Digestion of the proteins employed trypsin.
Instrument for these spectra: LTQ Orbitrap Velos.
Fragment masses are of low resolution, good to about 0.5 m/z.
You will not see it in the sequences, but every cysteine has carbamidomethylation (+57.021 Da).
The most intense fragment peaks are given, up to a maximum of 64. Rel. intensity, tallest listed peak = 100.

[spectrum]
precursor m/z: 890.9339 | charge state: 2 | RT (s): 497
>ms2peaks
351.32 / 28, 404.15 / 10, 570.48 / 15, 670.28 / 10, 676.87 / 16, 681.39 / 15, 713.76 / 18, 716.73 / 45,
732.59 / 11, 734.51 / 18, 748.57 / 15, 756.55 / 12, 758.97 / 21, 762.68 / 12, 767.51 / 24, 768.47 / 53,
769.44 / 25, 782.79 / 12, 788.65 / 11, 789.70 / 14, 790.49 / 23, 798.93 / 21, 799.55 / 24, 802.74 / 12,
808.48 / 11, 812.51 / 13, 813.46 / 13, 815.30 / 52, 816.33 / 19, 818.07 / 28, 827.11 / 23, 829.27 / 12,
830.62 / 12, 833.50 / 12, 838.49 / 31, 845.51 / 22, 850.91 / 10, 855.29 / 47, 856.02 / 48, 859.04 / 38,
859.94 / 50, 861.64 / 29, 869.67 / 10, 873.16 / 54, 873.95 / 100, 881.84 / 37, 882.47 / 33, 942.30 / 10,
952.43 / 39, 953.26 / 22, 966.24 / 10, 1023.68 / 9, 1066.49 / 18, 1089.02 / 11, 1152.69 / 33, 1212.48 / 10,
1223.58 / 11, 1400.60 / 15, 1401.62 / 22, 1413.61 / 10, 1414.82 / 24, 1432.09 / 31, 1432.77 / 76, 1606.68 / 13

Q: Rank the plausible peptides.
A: GQKDTVSLHQQCSHR
How sure: firm

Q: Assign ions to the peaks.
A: 670.28 y5-NH3, 676.87 y11++, 734.51 y12++, 812.51 b8-NH3, 815.30 y6, 816.33 y6 13C, 881.84 p-H2O++, 952.43 y7, 953.26 y7 13C, 1152.69 y9, 1606.68 b14

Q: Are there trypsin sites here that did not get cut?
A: The number of missed sites is 1: after K3.